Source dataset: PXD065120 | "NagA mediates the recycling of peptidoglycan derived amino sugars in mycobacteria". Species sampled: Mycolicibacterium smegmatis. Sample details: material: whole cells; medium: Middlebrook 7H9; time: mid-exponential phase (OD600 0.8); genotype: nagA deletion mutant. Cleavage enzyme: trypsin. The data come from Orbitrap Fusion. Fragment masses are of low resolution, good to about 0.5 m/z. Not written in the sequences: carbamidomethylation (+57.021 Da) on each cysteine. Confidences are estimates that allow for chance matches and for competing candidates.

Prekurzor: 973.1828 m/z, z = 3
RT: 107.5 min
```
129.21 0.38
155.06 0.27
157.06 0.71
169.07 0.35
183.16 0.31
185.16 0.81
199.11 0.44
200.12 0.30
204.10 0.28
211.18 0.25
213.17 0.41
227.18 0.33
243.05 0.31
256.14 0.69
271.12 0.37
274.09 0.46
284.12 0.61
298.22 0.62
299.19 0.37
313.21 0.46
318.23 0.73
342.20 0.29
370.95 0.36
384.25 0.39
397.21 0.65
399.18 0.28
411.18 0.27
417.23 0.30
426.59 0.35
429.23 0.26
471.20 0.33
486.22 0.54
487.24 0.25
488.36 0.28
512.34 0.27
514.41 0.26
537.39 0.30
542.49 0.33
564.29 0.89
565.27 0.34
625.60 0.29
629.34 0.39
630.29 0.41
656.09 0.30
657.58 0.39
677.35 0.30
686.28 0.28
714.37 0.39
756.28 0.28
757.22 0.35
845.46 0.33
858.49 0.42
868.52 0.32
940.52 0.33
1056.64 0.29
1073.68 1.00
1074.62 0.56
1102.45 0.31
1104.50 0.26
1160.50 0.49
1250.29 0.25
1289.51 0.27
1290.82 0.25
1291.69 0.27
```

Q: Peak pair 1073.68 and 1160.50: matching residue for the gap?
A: A difference of 86.82 is observed; it matches serine (S), residue mass 87.03.

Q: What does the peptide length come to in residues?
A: Residue count: 31.

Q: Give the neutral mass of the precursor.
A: Take the m/z, subtract 1.00728, multiply what remains by 3, and you get 2916.527 Da.

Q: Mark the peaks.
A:
157.06 → a2
185.16 → b2
204.10 → y2
256.14 → b3
318.23 → y3
384.25 → b5
399.18 → y4-H2O
417.23 → y4
537.39 → y10²⁺
564.29 → y5
565.27 → y5 iso1
656.09 → b15-H2O²⁺
677.35 → y6
714.37 → b9
845.46 → b10
940.52 → b11-H2O
1056.64 → y10-NH3
1073.68 → y10
1074.62 → y10 iso1
1102.45 → y22²⁺ or b13
1160.50 → y11
1291.69 → b28-H2O²⁺

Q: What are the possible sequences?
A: ALAAGASTAMLGSLLAGTAESPGELIFVNGK - firm

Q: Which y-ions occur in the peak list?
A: y2, y3, y4, y5, y6, y10 and y11.

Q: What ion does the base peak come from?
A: Assignment for m/z 1073.68: y10, i.e. the last 10 residues (PGELIFVNGK), charge 1+.

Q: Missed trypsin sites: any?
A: The peptide contains none.

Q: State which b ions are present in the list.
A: b2, b3, b5, b9 and b10.